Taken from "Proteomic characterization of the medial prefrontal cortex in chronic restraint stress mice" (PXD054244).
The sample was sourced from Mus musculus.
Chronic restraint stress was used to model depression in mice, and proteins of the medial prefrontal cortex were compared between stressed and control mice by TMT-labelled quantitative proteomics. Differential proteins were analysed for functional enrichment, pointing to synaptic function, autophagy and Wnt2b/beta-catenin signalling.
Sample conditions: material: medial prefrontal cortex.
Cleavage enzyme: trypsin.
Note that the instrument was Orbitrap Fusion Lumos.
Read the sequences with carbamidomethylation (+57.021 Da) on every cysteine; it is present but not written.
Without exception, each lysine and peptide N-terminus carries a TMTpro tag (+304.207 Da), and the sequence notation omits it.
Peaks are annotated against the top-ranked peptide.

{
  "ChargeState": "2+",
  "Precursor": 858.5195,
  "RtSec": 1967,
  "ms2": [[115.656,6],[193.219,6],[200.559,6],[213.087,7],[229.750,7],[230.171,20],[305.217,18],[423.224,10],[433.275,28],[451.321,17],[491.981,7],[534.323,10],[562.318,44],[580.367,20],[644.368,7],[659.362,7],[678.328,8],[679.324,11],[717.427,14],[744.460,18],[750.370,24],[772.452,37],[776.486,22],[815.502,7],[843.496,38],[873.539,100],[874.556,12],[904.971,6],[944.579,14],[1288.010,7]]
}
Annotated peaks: 873.539 (y5), 562.318 (b2), 843.496 (b5), 772.452 (b4), 433.275 (b1), 776.486 (y4), 580.367 (y2), 744.460 (a4), 305.217 (tag ion), 451.321 (y1), 944.579 (y6), 534.323 (a2), 423.224 (int. PPVE), 815.502 (a5), 659.362 (b3)
Peptide call: QEPLAPPVEK 0.99
Modifications: only the fixed ones
Formula: C66[13C]14H132N14[15N]4O22
Calculated mass: 1715.0115 Da
Precursor error: +7.6 ppm
Explained intensity: 72%
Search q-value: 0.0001
Protein's organism: Mus musculus
Observed mass: 1715.024 Da